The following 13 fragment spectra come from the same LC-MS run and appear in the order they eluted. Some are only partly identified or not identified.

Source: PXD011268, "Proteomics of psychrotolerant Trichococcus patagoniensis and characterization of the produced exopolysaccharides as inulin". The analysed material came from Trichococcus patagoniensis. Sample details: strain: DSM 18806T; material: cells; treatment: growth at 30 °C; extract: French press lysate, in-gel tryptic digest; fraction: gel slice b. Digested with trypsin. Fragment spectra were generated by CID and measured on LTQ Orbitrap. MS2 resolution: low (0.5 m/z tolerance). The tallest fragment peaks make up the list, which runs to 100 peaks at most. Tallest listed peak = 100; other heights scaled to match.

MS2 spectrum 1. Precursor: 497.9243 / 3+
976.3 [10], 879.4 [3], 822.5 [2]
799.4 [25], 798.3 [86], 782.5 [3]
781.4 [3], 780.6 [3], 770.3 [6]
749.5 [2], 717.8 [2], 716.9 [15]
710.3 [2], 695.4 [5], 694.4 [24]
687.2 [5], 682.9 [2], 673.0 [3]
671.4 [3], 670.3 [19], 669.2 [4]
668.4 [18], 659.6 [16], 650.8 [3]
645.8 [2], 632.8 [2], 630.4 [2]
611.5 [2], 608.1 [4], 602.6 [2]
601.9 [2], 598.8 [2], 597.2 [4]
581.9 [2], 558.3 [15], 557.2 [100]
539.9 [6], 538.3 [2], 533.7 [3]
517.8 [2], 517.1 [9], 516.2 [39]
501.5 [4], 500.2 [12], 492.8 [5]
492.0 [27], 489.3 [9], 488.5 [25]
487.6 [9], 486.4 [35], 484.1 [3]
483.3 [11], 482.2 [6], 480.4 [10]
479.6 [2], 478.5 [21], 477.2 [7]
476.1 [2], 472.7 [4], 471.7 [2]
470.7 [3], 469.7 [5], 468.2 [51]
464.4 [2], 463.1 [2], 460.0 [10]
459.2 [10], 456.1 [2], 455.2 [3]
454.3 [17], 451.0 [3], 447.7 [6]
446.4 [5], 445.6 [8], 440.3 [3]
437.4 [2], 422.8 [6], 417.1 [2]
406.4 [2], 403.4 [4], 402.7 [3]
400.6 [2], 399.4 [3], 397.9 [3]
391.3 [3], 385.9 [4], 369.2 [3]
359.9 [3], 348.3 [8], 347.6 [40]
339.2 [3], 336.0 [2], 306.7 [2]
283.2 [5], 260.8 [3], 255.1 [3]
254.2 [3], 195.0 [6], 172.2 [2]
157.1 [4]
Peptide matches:
  RPYVPGQHGPNNR, 99%
Modified residues: none | Elemental formula: C64H98N24O18 | Monoisotopic mass: 1490.7491 Da | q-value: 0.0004 | From protein: Small ribosomal subunit protein uS4 (rpsD, A0A2T5IR70) | Position in protein: 29-41
Peak assignments: 500.2 y4; 557.2 y5; 694.4 y6; 347.6 y6^2; 822.5 y7; 879.4 y8; 976.3 y9; 668.4 y12^2; 254.2 b2; 417.1 b3; 516.2 b4; 670.3 b6; 798.3 b7; 468.2 b8^2; 659.6 b12^2; 483.3 y4-17; 459.2 b8-18^2; 488.5 y9^2 or b9-17^2; 492.0 precursor-18^3; 517.1 b4 isotope; 558.3 y5 isotope; 671.4 b6 isotope; 695.4 y6 isotope; 799.4 b7 isotope

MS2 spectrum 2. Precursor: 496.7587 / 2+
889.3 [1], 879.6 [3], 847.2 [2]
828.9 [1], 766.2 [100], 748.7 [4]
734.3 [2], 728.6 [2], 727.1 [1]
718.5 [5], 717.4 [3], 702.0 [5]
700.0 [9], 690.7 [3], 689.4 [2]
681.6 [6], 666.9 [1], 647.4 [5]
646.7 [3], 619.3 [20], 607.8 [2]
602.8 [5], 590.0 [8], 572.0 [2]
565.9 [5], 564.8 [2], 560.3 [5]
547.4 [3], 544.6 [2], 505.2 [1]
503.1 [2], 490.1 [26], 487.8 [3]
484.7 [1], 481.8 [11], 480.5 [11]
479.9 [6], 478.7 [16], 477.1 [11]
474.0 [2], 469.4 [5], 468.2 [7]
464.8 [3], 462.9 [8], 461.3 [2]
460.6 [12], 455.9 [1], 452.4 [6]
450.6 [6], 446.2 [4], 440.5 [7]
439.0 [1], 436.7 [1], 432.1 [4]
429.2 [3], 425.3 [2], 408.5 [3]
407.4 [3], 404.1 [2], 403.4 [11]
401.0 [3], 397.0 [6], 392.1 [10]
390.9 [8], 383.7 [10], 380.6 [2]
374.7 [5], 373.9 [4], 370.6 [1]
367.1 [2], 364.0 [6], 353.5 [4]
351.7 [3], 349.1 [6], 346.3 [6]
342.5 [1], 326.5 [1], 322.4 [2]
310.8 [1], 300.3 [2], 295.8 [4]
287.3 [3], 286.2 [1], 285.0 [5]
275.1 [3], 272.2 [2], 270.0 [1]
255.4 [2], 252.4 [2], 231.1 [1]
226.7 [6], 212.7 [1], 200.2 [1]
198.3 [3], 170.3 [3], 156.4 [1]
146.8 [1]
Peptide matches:
  LLM[Oxidation]ESGAQK, 99%
Modified residues: oxidation on M3 | Elemental formula: C41H73N11O15S | Monoisotopic mass: 991.5008 Da | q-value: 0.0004 | From protein: Transcription termination/antitermination protein NusA (nusA, A0A2T5IK92) | Position in protein: 346-354
Peak assignments: 275.1 y2; 403.4 y4; 490.1 y5; 619.3 y6; 766.2 y7; 383.7 y7^2; 503.1 b4; 590.0 b5; 700.0 b7-18

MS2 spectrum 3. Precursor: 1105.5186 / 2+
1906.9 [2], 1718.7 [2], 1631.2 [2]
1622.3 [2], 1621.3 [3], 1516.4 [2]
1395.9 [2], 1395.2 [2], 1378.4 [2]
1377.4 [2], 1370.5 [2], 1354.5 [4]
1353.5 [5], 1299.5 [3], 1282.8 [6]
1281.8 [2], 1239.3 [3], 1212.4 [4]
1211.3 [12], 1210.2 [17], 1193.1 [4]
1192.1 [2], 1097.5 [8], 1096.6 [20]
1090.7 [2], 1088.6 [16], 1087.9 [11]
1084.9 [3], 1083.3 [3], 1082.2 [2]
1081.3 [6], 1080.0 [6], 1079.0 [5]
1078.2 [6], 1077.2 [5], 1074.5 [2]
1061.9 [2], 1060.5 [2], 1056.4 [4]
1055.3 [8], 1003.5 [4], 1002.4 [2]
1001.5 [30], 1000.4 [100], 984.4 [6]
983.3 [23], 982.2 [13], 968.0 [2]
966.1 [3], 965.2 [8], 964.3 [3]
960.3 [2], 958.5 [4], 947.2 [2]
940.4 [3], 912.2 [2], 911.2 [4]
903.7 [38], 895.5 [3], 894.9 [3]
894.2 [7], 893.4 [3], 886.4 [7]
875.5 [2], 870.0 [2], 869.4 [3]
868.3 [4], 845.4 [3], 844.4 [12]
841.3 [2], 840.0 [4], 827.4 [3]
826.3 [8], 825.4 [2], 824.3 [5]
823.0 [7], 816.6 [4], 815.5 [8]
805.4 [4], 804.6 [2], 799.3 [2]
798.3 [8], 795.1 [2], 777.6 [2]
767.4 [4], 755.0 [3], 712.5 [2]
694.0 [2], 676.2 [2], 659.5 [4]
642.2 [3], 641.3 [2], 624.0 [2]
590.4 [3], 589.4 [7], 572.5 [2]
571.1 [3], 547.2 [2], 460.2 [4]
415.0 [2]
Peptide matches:
  GFAEASNYAAIDNAPEERER, 99%
Modified residues: none | Elemental formula: C93H140N28O35 | Monoisotopic mass: 2209.0036 Da | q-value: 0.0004 | From protein: Elongation factor Tu (tuf, A0A2T5IP87) | Position in protein: 40-59
Peak assignments: 460.2 y3; 589.4 y4; 886.4 y7; 1000.4 y8; 1299.5 y11; 1370.5 y12; 767.4 y13^2; 903.7 y16^2; 968.0 y17^2; 1003.5 y18^2; 911.2 b9; 982.2 b10; 1906.9 b18; 798.3 y6-17; 983.3 y8-17; 1353.5 y12-17; 893.4 b9-18; 964.3 b10-18; 965.2 b10-17; 1378.4 b14-17; 815.5 y6 or y14-18^2; 1096.6 precursor-18^2; 590.4 y4 isotope; 799.3 y6-17 isotope; 912.2 b9 isotope; 966.1 b10-17 isotope; 984.4 y8-17 isotope; 1001.5 y8 isotope; 1354.5 y12-17 isotope

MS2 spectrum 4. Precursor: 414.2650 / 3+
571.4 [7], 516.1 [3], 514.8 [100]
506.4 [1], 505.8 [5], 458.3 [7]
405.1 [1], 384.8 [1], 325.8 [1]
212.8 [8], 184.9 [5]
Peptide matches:
  VILFSHLGKVK, 90%
Modified residues: none | Elemental formula: C60H101N15O13 | Monoisotopic mass: 1239.7703 Da | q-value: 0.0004 | From protein: Phosphoglycerate kinase (pgk, A0A2T5IN96) | Position in protein: 54-64
Peak assignments: 458.3 y8^2; 514.8 y9^2; 571.4 y10^2; 212.8 b2; 505.8 y9-18^2

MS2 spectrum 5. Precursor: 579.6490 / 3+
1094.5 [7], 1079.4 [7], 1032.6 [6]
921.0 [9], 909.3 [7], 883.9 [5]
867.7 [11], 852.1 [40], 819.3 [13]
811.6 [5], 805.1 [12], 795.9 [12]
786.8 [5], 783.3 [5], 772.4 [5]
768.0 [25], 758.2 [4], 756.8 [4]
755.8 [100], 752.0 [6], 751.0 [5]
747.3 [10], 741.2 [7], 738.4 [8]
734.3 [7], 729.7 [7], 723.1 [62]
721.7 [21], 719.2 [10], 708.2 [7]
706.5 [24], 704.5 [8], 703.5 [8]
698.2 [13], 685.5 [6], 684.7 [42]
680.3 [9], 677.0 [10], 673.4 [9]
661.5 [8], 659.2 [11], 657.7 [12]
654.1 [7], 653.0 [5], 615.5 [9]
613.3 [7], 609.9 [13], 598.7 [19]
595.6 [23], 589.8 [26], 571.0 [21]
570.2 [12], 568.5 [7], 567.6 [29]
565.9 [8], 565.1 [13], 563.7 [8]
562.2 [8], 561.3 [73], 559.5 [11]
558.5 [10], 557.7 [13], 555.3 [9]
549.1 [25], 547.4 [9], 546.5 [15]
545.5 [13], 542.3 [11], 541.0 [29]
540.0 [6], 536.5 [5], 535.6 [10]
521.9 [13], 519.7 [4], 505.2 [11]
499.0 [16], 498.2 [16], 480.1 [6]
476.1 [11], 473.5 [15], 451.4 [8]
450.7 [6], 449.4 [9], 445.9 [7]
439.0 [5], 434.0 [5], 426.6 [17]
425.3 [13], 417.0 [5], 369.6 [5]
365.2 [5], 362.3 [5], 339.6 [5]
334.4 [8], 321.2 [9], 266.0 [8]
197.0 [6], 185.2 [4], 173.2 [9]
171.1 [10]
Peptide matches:
  KLTQSPLVETVYC[Carbamidomethyl]AK, 90%
Modified residues: carbamidomethylation on C13 | Elemental formula: C77H129N19O24S | Monoisotopic mass: 1735.9179 Da | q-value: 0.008 | From protein: Phosphoribosylamine--glycine ligase (purD, A0A2T5IIJ8) | Position in protein: 18-32
Peak assignments: 698.2 y12^2; 805.1 y14^2; 867.7 b8; 499.0 b9^2; 680.3 b12^2; 795.9 b14^2 or y14-18^2

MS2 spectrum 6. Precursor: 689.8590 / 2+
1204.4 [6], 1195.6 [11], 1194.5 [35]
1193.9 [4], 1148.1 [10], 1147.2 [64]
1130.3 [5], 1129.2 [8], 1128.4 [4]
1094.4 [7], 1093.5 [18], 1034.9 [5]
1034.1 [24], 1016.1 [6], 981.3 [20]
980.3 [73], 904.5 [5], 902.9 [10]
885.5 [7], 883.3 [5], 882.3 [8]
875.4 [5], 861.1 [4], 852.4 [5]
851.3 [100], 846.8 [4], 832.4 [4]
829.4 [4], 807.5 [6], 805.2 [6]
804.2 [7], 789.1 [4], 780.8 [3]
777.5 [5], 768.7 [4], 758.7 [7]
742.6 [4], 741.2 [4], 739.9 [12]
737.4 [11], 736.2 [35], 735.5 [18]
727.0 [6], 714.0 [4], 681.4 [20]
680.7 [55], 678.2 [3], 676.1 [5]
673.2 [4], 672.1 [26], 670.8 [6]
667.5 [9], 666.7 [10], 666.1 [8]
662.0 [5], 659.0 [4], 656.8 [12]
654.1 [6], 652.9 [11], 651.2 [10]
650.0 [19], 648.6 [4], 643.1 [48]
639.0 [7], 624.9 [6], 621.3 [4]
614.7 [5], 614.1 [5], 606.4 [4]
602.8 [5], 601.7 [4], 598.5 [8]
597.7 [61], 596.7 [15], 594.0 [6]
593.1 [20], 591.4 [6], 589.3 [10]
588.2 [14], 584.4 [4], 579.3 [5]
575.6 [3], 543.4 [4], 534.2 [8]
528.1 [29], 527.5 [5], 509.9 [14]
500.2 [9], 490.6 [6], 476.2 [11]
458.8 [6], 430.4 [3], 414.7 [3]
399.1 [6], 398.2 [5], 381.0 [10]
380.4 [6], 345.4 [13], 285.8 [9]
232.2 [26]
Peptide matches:
  AITLEDPYMIGR, 99%
Modified residues: none | Elemental formula: C61H99N15O19S | Monoisotopic mass: 1377.6962 Da | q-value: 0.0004 | From protein: Phosphopentomutase (deoB, A0A2T5ILM8) | Position in protein: 180-191
Peak assignments: 232.2 y2; 476.2 y4; 736.2 y6; 851.3 y7; 980.3 y8; 1093.5 y9; 1194.5 y10; 597.7 y10^2; 285.8 b3; 399.1 b4; 528.1 b5; 643.1 b6; 1147.2 b10; 1204.4 b11; 381.0 b4-18; 500.2 a5; 680.7 precursor-18^2; 737.4 y6 isotope; 852.4 y7 isotope; 981.3 y8 isotope; 1094.4 y9 isotope; 1148.1 b10 isotope; 1195.6 y10 isotope

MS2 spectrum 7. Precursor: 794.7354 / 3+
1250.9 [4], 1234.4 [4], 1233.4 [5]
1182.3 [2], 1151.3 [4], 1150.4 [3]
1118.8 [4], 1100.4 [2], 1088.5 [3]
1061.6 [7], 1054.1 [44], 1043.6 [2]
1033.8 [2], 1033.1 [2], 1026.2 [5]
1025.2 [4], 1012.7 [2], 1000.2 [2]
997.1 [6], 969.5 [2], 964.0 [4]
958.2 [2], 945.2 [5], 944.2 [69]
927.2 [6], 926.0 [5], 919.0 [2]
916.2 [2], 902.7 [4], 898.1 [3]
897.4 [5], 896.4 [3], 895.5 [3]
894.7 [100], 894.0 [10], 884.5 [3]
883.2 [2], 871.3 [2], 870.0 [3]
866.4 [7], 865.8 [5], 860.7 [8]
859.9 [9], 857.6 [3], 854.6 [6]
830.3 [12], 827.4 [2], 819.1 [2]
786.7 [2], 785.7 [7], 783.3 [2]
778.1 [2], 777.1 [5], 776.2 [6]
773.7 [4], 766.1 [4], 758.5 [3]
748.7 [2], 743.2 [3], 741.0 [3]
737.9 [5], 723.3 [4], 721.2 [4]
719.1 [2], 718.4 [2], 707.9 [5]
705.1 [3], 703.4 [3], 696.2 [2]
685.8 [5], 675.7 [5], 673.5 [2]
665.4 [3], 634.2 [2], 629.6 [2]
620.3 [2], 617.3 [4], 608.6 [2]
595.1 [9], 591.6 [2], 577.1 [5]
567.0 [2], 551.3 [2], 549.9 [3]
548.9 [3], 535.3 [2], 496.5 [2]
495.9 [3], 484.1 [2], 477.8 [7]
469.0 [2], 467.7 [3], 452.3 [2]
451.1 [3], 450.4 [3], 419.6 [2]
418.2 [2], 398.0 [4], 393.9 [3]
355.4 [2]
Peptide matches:
  SGMGYVGAANLQELRDNAQFIK, 99%
Modified residues: none | Elemental formula: C103H164N30O33S | Monoisotopic mass: 2381.1798 Da | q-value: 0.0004 | From protein: Inosine-5'-monophosphate dehydrogenase (guaB, A0A2T5IIF9) | Position in protein: 446-467
Peak assignments: 830.3 y14^2; 894.7 y16^2; 944.2 y17^2; 1054.1 y19^2; 595.1 b6; 723.3 b8

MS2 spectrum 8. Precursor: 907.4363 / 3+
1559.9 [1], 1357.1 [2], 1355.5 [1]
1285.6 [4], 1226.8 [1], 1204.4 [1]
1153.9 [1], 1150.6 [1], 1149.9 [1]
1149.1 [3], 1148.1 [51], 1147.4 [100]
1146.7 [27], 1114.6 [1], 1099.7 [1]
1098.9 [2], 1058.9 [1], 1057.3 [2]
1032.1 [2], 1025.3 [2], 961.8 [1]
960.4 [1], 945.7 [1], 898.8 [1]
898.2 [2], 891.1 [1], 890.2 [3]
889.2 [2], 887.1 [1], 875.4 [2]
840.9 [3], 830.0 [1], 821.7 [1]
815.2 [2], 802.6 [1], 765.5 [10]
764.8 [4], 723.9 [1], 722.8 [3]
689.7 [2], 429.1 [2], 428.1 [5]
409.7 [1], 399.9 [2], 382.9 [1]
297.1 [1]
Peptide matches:
  EAGGIPFEFNTIGVDDGIAM[Oxidation]GHIGMR, 45%
  EAGGIPFEFNTIGVDDGIAMGHIGM[Oxidation]R, 45%
Positional isomers that this scan does not fully resolve.
From protein: Dihydroxy-acid dehydratase (ilvD, A0A2T5IPE6) | Position in protein: 65-90
Peak assignments (top candidate): 722.8 y14^2; 1025.3 y19^2; 1098.9 y20^2; 1147.4 y21^2; 840.9 y24^3; 428.1 b5; 765.5 b15-18^2 or y21^3; 429.1 b5 isotope

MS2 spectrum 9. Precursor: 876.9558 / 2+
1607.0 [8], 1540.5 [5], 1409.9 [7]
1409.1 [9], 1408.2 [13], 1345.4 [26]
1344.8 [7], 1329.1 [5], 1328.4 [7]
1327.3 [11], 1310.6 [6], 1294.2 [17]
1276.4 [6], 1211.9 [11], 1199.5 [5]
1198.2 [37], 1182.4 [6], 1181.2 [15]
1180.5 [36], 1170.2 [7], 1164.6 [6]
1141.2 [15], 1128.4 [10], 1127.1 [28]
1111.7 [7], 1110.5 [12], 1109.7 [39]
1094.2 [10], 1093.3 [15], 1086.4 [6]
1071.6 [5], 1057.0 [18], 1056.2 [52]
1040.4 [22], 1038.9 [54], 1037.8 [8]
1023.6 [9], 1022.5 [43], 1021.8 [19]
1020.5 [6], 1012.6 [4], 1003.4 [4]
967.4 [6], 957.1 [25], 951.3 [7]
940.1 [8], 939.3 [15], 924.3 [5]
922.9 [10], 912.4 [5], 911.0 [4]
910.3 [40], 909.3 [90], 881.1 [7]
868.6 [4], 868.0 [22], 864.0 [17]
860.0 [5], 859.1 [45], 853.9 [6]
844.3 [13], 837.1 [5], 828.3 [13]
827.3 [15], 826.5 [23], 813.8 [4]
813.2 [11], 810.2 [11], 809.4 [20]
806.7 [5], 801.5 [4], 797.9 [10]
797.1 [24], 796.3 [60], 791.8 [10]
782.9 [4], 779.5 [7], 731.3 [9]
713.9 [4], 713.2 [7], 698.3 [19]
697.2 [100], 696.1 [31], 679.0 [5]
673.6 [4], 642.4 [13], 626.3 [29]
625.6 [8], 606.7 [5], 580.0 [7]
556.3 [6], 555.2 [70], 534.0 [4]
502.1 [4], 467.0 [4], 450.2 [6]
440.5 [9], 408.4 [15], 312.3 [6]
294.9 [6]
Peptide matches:
  ASGENNSAILVAAFFNK, 99%
Modified residues: none | Elemental formula: C78H121N21O25 | Monoisotopic mass: 1751.8842 Da | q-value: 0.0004 | From protein: Aspartokinase (C8U37_105124, A0A2T5IN30) | Position in protein: 117-133
Peak assignments: 555.2 y4; 626.3 y5; 697.2 y6; 796.3 y7; 909.3 y8; 1022.5 y9; 1093.3 y10; 1180.5 y11; 731.3 b8; 844.3 b9; 957.1 b10; 1056.2 b11; 1198.2 b13; 1345.4 b14; 1276.4 y12-18; 713.2 b8-18; 939.3 b10-18; 868.0 precursor-18^2; 556.3 y4 isotope; 698.3 y6 isotope; 797.1 y7 isotope; 910.3 y8 isotope; 940.1 b10-18 isotope; 1023.6 y9 isotope; 1057.0 b11 isotope; 1094.2 y10 isotope

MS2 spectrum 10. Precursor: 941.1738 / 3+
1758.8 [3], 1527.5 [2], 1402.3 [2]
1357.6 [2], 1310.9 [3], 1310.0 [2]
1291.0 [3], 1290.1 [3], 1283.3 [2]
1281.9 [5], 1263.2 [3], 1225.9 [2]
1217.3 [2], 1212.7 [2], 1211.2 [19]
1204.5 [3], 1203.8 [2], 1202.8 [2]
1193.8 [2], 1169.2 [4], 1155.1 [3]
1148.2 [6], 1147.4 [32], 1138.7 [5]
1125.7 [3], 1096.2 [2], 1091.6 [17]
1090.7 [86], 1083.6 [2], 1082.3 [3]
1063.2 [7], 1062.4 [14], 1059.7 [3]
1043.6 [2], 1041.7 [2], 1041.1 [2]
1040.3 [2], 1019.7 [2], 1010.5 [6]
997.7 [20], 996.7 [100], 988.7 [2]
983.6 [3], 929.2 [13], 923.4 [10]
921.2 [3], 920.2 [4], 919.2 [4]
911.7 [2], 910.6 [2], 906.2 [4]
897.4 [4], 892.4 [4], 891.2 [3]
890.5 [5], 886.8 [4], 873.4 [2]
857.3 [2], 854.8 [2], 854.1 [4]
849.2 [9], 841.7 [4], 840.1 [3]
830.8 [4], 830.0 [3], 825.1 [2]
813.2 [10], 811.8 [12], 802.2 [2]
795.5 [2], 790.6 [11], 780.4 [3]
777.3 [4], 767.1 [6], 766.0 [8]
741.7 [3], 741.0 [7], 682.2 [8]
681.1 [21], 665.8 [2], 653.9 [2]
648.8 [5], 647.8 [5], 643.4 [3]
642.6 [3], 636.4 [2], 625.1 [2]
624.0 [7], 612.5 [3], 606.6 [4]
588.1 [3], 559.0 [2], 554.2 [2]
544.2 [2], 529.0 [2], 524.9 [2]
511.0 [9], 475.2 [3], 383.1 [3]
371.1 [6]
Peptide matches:
  ELGTQLGMPDSIVWRQPFPGPGLGIR, 99%
Modified residues: none | Elemental formula: C128H201N35O35S | Monoisotopic mass: 2820.4745 Da | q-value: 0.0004 | From protein: GMP synthase [glutamine-hydrolyzing] (guaA, A0A2T5IMV0) | Position in protein: 378-403
Peak assignments: 612.5 y6; 1010.5 y10; 1138.7 y11; 741.0 y13^2; 790.6 y14^2; 890.5 y16^2; 996.7 y18^2; 1062.4 y19^2; 1090.7 y20^2; 1147.4 y21^2; 1211.2 y22^2

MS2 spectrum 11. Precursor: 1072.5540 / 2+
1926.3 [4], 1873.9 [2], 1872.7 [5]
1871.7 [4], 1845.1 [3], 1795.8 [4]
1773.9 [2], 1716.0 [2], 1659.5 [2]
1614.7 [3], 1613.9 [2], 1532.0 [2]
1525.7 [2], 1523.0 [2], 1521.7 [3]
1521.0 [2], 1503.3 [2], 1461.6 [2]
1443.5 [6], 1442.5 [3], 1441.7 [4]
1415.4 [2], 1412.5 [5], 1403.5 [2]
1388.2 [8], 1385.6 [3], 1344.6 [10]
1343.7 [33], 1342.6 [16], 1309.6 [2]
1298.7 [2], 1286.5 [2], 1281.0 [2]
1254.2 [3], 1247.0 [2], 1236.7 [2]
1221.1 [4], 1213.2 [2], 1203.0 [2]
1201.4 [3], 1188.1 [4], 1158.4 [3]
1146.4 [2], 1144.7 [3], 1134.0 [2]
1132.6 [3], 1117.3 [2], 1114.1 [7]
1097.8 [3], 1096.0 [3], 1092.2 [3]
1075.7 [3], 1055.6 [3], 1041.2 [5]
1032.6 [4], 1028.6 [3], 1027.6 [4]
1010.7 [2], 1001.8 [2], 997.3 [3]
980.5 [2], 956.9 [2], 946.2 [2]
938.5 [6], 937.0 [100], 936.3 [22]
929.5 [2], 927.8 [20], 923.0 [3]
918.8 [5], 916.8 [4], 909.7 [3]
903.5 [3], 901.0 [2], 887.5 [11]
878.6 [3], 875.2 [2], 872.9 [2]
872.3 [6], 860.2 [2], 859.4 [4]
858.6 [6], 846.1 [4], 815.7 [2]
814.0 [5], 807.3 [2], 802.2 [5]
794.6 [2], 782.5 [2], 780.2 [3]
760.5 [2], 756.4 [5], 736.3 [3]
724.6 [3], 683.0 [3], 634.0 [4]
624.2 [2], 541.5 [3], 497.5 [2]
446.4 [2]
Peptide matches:
  [Gln->pyro-Glu]-QLDFPVYALGTEANPVDIAK, 90%
Modified residues: cyclisation to pyroglutamate on the N-terminus | Elemental formula: C99H150N22O31 | Monoisotopic mass: 2143.0837 Da | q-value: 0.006 | From protein: Signal recognition particle protein (ffh, A0A2T5IAF9) | Position in protein: 155-174
Peak assignments: 1114.1 y11; 683.0 b6; 846.1 b7; 1388.2 b13; 1443.5 y14-18

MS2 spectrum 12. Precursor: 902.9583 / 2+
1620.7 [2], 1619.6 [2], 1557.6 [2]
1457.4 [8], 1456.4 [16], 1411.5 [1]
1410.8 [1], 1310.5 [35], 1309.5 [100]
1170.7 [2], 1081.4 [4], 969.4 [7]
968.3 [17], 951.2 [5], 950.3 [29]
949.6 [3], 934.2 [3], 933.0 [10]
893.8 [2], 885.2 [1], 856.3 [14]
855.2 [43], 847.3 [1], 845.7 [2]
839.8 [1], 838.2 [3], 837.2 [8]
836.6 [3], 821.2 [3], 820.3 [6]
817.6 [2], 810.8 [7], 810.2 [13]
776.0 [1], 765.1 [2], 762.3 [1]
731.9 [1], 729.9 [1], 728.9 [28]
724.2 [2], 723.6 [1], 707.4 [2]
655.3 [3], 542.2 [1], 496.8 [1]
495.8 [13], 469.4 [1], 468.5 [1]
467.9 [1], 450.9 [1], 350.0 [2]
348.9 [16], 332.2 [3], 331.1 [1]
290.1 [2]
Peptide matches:
  NAYFPMLIPESFFTK, 99%
Modified residues: none | Elemental formula: C88H125N17O22S | Monoisotopic mass: 1803.8906 Da | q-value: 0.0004 | From protein: Proline--tRNA ligase (proS, A0A2T5I971) | Position in protein: 60-74
Peak assignments: 855.2 y7; 968.3 y8; 1081.4 y9; 1309.5 y11; 655.3 y11^2; 1456.4 y12; 728.9 y12^2; 810.2 y13^2; 845.7 y14^2; 348.9 b3; 837.2 b7; 950.3 b8; 820.3 b7-17; 821.2 b7-17 isotope; 856.3 y7 isotope; 969.4 y8 isotope; 1310.5 y11 isotope; 1457.4 y12 isotope

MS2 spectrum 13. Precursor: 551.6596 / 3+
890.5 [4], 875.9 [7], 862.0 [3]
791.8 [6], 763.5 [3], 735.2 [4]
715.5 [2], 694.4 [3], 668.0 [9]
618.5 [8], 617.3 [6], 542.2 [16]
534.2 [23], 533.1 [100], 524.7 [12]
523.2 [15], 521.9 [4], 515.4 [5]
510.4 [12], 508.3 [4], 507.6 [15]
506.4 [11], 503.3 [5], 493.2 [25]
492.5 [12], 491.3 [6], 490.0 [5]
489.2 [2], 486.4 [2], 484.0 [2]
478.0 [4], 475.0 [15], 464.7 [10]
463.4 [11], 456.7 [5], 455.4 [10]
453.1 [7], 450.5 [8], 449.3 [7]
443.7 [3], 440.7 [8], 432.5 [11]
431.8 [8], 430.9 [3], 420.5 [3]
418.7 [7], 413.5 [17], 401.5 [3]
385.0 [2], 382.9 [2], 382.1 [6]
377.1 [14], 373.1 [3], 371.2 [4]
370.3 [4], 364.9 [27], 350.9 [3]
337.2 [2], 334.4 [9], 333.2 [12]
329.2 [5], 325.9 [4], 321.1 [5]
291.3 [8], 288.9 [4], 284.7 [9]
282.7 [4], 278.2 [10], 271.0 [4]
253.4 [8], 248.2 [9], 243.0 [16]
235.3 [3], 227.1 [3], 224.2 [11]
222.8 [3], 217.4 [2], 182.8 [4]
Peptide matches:
  ALAPALLLVPGMSLMR, 90%
Modified residues: none | Elemental formula: C75H133N19O18S2 | Monoisotopic mass: 1651.9517 Da | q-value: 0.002 | From protein: O-antigen/teichoic acid export membrane protein (C8U37_109143, A0A2T5IKN8) | Position in protein: 145-160
Peak assignments: 506.4 y4; 694.4 y6; 890.5 y8; 763.5 b8